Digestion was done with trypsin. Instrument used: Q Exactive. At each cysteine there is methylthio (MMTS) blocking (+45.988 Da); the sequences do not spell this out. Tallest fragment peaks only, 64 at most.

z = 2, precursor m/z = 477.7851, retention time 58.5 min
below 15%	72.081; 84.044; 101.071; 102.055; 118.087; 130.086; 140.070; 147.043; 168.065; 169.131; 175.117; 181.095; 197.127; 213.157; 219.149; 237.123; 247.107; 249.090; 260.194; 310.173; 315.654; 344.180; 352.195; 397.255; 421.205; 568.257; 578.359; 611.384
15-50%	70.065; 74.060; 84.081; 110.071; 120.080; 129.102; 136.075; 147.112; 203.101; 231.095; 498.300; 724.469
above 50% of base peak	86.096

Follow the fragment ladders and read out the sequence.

The precursor has m/z 477.7851 and charge 2+, which gives a neutral mass of 953.556 Da.

y series (read from the C-terminus; start 19.018, water plus a proton):
y1 147.112: +128.094 = K
y2 260.194: +113.082 = L/I
y3 397.255: +137.061 = H
y4 498.300: +101.045 = T
y5 611.384: +113.084 = L/I
y6 724.469: +113.085 = L/I
From: last y ion; to: whole peptide (MH+); difference: 230.09 = perhaps E + T, or M + V (order unknown)

The b ions, taken from the N-terminus, build up from a proton (1.007):
b2 231.095: +230.088 = perhaps E + T (order unknown)
b3 344.180: +113.085 = L/I

From these steps alone: [230.088]LLTHLK. Mass does not tell L from I, so L stands for either.

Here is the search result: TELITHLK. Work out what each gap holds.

- TE: calculated 230.090, observed 230.088
Whole peptide: calculated 953.555 Da, measured 953.556.

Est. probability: 0.99
Annotation: 86.096 -> immonium L/I, 203.101 -> a(2), 231.095 -> b(2), 129.102 -> y(1)-H2O, 724.469 -> y(6), 498.300 -> y(4), 74.060 -> a(1), 110.071 -> immonium H, 147.112 -> y(1), 84.081 -> immonium K-NH3, 611.384 -> y(5), 130.086 -> y(1)-NH3, 352.195 -> int(ITH), 84.044 -> immonium E-H2O, 102.055 -> immonium E, 397.255 -> y(3), 344.180 -> b(3), 260.194 -> y(2)